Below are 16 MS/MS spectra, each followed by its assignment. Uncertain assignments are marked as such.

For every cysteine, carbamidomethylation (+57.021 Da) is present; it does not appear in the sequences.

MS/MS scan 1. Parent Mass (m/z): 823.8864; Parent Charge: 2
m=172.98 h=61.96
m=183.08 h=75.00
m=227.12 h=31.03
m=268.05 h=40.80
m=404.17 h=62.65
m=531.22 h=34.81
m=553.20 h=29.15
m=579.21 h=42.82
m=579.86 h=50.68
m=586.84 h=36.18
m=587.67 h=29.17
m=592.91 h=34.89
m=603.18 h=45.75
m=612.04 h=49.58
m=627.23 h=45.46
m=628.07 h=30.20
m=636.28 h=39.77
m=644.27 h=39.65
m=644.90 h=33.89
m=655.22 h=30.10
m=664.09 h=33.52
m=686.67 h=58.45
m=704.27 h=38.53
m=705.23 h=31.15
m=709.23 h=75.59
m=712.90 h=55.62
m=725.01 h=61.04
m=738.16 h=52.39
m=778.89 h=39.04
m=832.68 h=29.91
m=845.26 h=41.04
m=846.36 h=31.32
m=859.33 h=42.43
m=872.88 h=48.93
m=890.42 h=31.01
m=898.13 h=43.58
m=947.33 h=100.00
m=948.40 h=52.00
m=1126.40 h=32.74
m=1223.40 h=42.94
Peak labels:
* 404.17 = y3
* 183.08 = b2-H2O
* 172.98 = a2
Possible peptides:
#1 AENDSDEQLQIWAK, 60%
#2 anything else, 40%
Neutral mass: 1645.758 Da

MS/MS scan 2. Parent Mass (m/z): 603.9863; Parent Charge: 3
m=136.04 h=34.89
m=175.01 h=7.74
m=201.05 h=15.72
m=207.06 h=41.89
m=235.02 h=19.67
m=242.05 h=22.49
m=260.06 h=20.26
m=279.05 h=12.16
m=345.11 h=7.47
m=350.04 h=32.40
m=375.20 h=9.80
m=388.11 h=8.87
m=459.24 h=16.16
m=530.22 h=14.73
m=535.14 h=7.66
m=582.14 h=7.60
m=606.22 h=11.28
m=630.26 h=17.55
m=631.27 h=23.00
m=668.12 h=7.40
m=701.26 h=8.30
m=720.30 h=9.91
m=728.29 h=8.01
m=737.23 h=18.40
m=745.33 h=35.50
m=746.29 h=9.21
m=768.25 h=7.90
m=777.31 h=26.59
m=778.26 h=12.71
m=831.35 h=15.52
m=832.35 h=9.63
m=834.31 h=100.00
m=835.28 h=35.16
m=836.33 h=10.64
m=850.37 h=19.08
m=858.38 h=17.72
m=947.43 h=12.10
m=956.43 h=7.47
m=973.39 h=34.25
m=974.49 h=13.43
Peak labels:
* 375.20 = y3
* 630.26 = y6
* 701.26 = y7
* 668.12 = b6-NH3
Possible peptides:
#1 QAQENNVLIVAPTGNNK, 60%
#2 anything else, 40%
Neutral mass: 1808.937 Da

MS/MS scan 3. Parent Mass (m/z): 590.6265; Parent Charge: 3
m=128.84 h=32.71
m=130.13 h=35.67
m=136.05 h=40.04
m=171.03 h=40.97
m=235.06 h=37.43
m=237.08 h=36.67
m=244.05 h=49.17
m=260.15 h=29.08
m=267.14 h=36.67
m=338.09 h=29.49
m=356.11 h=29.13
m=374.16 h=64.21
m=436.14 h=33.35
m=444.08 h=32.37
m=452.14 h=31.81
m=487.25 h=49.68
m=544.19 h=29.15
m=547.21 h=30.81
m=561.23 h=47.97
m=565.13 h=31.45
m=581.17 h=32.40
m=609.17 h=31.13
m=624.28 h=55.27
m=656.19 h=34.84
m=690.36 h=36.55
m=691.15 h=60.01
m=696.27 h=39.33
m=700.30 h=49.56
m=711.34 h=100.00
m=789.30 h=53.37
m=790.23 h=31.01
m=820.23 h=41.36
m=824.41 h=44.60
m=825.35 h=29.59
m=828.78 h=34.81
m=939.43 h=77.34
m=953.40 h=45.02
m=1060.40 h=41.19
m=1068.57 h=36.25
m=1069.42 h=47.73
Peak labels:
* 260.15 = y2
* 374.16 = y3
* 487.25 = y4
* 244.05 = y4^2+
* 624.28 = y5
* 711.34 = y6
* 824.41 = y7
* 939.43 = y8
* 1068.57 = y9
* 656.19 = y11^2+
* 700.30 = y12^2+
* 828.78 = y15^2+
* 171.03 = b2
* 356.11 = y3-H2O or y6^2+
* 825.35 = y7 isotope
Possible peptides:
#1 LGNSSDQEDLSHINIK, 99%
Modified residues: none | Matched intensity: 43% | Cleavages seen: 12 of 15 | Neutral mass: 1768.858 Da

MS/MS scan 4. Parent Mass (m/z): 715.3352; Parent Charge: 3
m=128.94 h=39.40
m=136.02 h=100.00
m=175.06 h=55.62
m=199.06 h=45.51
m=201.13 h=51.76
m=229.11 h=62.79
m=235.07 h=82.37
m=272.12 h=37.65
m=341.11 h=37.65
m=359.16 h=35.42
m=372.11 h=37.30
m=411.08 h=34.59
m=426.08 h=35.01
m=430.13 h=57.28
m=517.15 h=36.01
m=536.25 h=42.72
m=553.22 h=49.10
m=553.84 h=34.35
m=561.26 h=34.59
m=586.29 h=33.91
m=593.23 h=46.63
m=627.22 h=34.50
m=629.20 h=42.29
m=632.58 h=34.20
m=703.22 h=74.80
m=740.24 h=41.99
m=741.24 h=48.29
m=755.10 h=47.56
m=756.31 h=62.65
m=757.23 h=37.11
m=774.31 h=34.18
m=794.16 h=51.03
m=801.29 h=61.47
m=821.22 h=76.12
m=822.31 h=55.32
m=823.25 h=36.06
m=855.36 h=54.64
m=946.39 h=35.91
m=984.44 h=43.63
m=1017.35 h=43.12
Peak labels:
* 175.06 = y1
* 272.12 = y2
* 359.16 = y3
* 430.13 = y4
* 593.23 = y5
* 740.24 = y6
* 855.36 = y7
* 756.31 = b7
* 703.22 = b13^2+
* 136.02 = immonium Y
* 757.23 = b7 isotope
Possible peptides:
#1 NGEDIQVLAEGYDFYASPR, 90%
Modified residues: none | Matched intensity: 32% | Cleavages seen: 8 of 18 | Neutral mass: 2142.984 Da

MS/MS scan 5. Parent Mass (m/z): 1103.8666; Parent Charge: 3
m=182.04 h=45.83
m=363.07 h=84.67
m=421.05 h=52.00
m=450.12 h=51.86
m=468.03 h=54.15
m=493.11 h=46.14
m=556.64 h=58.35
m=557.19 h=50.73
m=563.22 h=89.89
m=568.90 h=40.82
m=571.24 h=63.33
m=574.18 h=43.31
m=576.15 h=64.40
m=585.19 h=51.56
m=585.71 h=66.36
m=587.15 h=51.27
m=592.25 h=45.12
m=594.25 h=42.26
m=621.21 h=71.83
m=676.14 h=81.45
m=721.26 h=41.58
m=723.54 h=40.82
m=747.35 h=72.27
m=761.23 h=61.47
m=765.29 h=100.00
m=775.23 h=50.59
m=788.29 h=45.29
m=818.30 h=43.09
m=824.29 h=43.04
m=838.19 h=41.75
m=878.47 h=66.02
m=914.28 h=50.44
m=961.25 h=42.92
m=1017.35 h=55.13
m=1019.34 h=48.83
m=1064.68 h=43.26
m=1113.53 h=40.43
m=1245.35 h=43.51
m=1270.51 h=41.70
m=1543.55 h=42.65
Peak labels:
* 363.07 = y3
* 182.04 = y3^2+
* 563.22 = y5
* 1543.55 = y13
* 765.29 = b8
* 878.47 = b9
* 721.26 = b15^2+
Possible peptides:
#1 ATTTM(ox)ATAIYAGAEAVQVFSDIEELM(ox)TVSEK, 60%
#2 anything else, 40%
Neutral mass: 3308.578 Da

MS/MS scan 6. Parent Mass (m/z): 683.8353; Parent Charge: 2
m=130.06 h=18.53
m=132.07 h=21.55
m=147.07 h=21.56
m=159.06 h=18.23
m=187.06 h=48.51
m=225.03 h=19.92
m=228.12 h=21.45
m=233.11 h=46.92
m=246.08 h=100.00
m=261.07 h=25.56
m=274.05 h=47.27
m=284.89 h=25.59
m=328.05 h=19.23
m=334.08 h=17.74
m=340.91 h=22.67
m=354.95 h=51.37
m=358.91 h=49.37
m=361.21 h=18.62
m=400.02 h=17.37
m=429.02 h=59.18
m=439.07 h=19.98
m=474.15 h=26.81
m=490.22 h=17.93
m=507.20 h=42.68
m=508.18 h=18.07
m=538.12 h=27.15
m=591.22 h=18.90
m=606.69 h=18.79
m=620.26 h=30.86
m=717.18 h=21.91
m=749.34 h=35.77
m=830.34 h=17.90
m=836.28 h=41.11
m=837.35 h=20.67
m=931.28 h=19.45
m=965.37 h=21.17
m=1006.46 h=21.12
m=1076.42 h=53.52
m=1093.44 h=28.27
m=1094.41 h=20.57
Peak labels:
* 147.07 = y1
* 507.20 = y4
* 620.26 = y5
* 749.34 = y6
* 836.28 = y7
* 965.37 = y8
* 1093.44 = y9
* 274.05 = b2
* 130.06 = y1-NH3
* 228.12 = y2-H2O
* 490.22 = y4-NH3
* 474.15 = y8-H2O^2+
* 1076.42 = y9-NH3
* 246.08 = y2 or a2
* 159.06 = immonium W
* 508.18 = y4 isotope
* 837.35 = y7 isotope
* 1094.41 = y9 isotope
Possible peptides:
#1 SWQESEINFVK, 99%
Modified residues: none | Matched intensity: 49% | Cleavages seen: 7 of 10 | Neutral mass: 1365.656 Da

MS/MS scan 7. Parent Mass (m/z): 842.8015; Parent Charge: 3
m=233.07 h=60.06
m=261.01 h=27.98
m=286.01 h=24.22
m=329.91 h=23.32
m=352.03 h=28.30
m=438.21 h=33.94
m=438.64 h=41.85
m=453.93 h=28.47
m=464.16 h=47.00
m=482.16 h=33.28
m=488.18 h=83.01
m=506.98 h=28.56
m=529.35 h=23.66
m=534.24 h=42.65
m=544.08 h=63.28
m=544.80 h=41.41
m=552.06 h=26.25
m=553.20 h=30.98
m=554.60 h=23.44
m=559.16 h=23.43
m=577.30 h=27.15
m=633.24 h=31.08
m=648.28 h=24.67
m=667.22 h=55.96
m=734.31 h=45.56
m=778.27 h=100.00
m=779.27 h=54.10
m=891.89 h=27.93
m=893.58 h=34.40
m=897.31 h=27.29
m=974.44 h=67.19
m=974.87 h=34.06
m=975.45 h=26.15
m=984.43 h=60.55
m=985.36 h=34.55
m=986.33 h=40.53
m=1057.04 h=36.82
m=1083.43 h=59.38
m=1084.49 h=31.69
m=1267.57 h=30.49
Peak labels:
* 534.24 = y5
* 633.24 = y6
* 734.31 = y7
* 897.31 = y8
* 984.43 = y9
* 1083.43 = y10
* 1267.57 = y12
* 261.01 = b2
* 552.06 = b4
* 778.27 = b6
* 974.44 = b8
* 648.28 = b5-NH3
* 233.07 = a2
* 779.27 = b6 isotope
* 985.36 = y9 isotope
* 1084.49 = y10 isotope
Possible peptides:
#1 M(ox)LQYIIPVIATAIVSYTVNSSVK, 99%
Modified residues: oxidation on M1 | Matched intensity: 46% | Cleavages seen: 11 of 22 | Neutral mass: 2525.383 Da

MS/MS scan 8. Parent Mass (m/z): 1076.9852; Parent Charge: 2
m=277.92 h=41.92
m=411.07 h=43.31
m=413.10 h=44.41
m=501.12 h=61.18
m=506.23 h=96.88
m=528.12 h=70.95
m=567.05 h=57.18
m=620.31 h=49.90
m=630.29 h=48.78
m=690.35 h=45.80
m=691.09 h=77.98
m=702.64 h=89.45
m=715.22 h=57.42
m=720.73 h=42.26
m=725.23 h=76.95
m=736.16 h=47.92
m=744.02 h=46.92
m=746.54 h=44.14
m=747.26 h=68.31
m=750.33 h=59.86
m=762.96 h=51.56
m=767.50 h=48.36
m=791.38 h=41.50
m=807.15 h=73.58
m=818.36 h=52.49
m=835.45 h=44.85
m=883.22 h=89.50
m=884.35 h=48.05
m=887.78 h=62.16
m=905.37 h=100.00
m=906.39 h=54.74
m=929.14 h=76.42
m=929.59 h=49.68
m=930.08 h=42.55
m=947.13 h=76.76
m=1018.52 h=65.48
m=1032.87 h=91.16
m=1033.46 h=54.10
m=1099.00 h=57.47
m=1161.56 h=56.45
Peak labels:
* 506.23 = y4
* 690.35 = y6
* 747.26 = y7
* 818.36 = y8
* 905.37 = y9
* 1018.52 = y10
* 413.10 = b4-H2O
* 528.12 = b5-H2O
* 906.39 = y9 isotope
Possible peptides:
#1 ETEADETTEEISAGALTEEK, 90%
Modified residues: none | Matched intensity: 25% | Cleavages seen: 6 of 19 | Neutral mass: 2151.956 Da

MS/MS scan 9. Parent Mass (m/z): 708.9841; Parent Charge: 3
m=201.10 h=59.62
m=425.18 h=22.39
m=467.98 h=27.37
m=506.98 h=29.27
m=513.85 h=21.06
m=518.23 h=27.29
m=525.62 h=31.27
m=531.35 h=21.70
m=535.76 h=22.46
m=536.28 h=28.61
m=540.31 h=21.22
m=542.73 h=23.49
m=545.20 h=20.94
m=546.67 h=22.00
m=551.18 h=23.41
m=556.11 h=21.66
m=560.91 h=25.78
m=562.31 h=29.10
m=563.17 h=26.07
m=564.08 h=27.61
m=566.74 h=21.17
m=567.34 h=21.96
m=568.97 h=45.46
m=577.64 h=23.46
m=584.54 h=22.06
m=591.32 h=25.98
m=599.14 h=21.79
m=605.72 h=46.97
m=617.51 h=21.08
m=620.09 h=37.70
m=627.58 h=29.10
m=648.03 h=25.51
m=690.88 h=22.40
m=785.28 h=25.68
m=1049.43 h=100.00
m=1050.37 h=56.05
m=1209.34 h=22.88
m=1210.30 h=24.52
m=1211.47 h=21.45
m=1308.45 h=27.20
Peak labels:
* 425.18 = y3
* 562.31 = y4
* 1049.43 = y8
* 525.62 = y8^2+
* 1209.34 = y9
* 605.72 = y9^2+
* 1308.45 = y10
* 566.74 = y13^3+
* 545.20 = y4-NH3
* 201.10 = a2
* 1050.37 = y8 isotope
Possible peptides:
#1 DLQANQM(ox)VCPECTHHIR, 90%
Modified residues: oxidation on M7 | Matched intensity: 37% | Cleavages seen: 6 of 16 | Neutral mass: 2123.930 Da

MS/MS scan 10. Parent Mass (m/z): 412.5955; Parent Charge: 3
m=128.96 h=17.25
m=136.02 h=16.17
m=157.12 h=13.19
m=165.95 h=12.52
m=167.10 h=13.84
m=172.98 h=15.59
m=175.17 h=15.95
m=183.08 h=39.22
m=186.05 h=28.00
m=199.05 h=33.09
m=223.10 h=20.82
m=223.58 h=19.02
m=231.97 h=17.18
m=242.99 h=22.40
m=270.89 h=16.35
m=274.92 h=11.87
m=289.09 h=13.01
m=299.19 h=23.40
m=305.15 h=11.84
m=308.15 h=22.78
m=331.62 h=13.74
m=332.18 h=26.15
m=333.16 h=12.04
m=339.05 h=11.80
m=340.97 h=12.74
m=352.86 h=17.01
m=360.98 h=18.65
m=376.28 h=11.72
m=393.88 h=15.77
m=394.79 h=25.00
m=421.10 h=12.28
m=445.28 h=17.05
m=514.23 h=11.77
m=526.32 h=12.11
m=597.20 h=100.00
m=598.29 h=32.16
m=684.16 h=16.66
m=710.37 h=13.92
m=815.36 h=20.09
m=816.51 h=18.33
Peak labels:
* 332.18 = y3
* 445.28 = y4
* 223.10 = y4^2+
* 815.36 = y7
* 308.15 = b3
* 421.10 = b4
* 331.62 = b6^2+
* 183.08 = a2
Possible peptides:
#1 IPPILQELGKK, 99%
Modified residues: none | Matched intensity: 21% | Cleavages seen: 5 of 10 | Neutral mass: 1234.765 Da

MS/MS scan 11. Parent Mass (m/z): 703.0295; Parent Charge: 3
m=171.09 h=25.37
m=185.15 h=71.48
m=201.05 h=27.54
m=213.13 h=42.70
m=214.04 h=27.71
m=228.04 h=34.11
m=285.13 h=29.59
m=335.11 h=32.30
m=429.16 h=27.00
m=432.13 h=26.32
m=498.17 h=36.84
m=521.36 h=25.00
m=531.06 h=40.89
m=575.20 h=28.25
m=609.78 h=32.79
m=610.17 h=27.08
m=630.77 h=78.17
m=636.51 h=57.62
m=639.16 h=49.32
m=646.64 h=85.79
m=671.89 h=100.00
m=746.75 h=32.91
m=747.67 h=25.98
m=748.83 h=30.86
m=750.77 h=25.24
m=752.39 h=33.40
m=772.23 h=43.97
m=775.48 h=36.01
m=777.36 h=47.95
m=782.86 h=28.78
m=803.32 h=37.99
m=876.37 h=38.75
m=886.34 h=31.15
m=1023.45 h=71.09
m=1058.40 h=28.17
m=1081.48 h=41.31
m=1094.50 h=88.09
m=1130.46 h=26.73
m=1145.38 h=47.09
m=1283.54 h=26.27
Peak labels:
* 335.11 = y3
* 498.17 = y4
* 429.16 = y7^2+
* 1058.40 = y9
* 1145.38 = y10
* 746.75 = y13^2+
* 782.86 = y14^2+
* 213.13 = b2
* 748.83 = b14^2+
* 185.15 = a2
Possible peptides:
#1 IVTTEAPIHSSNVM(ox)LYSTK, 99%
Modified residues: oxidation on M14 | Matched intensity: 23% | Cleavages seen: 9 of 18 | Neutral mass: 2106.067 Da

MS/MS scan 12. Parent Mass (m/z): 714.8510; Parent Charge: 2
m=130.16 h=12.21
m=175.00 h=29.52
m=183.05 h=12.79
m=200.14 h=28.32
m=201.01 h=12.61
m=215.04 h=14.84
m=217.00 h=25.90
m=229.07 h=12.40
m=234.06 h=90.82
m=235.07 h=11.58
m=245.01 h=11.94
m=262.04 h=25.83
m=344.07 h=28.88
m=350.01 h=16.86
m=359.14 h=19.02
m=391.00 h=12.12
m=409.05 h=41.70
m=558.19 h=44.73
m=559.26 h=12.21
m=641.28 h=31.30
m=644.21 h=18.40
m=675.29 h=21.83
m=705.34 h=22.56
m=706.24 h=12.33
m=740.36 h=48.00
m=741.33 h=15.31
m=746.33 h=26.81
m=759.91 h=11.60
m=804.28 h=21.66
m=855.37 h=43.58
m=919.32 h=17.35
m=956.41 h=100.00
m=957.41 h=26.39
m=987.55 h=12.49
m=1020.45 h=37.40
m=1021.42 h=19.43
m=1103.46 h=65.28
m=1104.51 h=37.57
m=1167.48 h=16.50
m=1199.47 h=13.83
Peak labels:
* 175.00 = y1
* 359.14 = y3
* 558.19 = y5
* 705.34 = y6
* 804.28 = y7
* 919.32 = y8
* 1020.45 = y9
* 1167.48 = y10
* 262.04 = b2
* 409.05 = b3
* 245.01 = b2-NH3
* 391.00 = b3-H2O
* 234.06 = a2
* 559.26 = y5 isotope
* 1021.42 = y9 isotope
Possible peptides:
#1 NFFTDVM(ox)AQALR, 99%
Modified residues: oxidation on M7 | Matched intensity: 39% | Cleavages seen: 8 of 11 | Neutral mass: 1427.687 Da

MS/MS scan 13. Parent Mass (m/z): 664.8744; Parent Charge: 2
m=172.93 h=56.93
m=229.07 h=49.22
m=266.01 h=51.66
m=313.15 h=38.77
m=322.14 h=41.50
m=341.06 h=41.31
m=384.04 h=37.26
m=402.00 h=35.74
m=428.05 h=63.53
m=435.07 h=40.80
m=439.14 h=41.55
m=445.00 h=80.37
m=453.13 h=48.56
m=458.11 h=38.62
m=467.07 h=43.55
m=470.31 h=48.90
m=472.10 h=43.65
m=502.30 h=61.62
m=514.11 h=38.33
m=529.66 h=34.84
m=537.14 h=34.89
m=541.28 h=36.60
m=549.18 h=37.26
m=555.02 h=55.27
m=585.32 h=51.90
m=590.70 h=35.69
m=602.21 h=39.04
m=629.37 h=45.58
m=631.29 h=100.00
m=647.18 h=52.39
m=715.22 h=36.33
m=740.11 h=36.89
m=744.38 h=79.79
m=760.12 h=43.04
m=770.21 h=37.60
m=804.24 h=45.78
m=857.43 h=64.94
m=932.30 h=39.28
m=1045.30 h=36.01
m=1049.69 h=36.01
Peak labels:
* 502.30 = y4
* 631.29 = y5
* 744.38 = y6
* 857.43 = y7
* 172.93 = b2
* 472.10 = b5
* 585.32 = b6
* 341.06 = b4-H2O
Possible peptides:
#1 DGADLLLETLLR, 90%
Modified residues: none | Matched intensity: 27% | Cleavages seen: 5 of 11 | Neutral mass: 1327.734 Da

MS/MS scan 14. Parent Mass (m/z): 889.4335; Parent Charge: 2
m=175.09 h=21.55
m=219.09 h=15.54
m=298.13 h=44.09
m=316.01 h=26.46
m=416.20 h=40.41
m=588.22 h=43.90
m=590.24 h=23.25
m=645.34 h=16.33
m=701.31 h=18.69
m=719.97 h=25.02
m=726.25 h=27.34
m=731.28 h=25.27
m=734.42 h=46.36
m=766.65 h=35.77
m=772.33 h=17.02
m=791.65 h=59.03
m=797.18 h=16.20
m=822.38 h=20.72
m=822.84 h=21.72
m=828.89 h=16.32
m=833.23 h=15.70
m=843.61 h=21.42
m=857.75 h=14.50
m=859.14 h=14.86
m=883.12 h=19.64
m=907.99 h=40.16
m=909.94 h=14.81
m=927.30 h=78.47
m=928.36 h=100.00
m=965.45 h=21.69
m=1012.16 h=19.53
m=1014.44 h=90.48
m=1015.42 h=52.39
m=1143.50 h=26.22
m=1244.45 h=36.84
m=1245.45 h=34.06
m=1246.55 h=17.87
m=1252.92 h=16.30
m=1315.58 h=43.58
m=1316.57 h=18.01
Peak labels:
* 175.09 = y1
* 416.20 = y3
* 588.22 = y5
* 701.31 = y6
* 927.30 = y8
* 1014.44 = y9
* 1143.50 = y10
* 1244.45 = y11
* 1315.58 = y12
* 316.01 = b3
* 822.84 = y15-H2O^2+
* 298.13 = b3-H2O
* 833.23 = b8-H2O
* 1015.42 = y9 isotope
* 1245.45 = y11 isotope
* 1316.57 = y12 isotope
Possible peptides:
#1 DSLFATESPEIGDQIR, 99%
Modified residues: none | Matched intensity: 49% | Cleavages seen: 10 of 15 | Neutral mass: 1776.852 Da

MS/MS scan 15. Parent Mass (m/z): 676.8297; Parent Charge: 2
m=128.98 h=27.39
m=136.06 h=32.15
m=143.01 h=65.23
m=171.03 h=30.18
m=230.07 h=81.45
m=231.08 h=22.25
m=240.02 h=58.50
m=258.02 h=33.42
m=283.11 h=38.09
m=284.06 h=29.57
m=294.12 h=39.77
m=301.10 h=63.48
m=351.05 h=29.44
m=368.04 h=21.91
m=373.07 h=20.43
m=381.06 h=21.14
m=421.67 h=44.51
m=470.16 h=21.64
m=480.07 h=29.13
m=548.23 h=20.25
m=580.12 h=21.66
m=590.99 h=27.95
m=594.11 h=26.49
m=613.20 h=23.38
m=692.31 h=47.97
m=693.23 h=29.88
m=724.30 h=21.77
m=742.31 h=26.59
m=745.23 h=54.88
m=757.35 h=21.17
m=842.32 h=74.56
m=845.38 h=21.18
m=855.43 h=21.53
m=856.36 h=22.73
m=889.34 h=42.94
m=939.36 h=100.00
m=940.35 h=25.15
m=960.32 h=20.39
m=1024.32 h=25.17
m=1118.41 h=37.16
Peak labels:
* 294.12 = y2
* 381.06 = y3
* 692.31 = y6
* 230.07 = b2
* 301.10 = b3
* 128.98 = y1-H2O
* 283.11 = b3-H2O
* 842.32 = b8-NH3
Possible peptides:
#1 NDAVNM(ox)PTLSFK, 90%
Modified residues: oxidation on M6 | Matched intensity: 28% | Cleavages seen: 5 of 11 | Neutral mass: 1351.645 Da

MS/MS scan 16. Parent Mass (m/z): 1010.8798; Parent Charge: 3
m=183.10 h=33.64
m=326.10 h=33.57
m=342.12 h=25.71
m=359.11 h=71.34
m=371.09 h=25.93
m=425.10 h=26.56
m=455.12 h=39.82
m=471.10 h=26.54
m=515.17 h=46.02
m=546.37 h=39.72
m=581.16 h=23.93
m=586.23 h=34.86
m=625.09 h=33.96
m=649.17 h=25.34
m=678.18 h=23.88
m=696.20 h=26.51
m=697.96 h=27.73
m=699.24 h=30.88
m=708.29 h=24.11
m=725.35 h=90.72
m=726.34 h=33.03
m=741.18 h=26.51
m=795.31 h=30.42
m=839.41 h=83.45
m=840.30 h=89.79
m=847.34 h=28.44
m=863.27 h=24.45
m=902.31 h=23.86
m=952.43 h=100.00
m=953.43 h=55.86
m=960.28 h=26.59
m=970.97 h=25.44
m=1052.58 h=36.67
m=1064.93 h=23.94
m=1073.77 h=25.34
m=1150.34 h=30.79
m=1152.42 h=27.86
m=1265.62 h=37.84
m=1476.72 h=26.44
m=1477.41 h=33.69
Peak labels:
* 359.11 = y3
* 515.17 = y5
* 725.35 = y7
* 839.41 = y8
* 952.43 = y9
* 1265.62 = y12
* 699.24 = b12^2+
* 342.12 = y3-NH3
* 708.29 = y7-NH3
* 970.97 = y19-H2O^2+
* 726.34 = y7 isotope
* 953.43 = y9 isotope
Possible peptides:
#1 ILPIEDMPYLPDGTPIDVVLNPLGVPSR, 90%
Modified residues: none | Matched intensity: 42% | Cleavages seen: 7 of 27 | Neutral mass: 3029.618 Da

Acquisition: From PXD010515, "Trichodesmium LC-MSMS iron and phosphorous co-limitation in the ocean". Sample species: Trichodesmium erythraeum IMS101. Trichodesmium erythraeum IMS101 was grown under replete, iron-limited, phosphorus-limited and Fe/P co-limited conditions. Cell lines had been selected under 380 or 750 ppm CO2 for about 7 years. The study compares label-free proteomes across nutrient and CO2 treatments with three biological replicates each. Conditions of this sample: strain: IMS101. The enzyme used for digestion was trypsin. Recorded on Orbitrap Fusion. Low-resolution MS/MS; allow 0.5 m/z on fragment masses.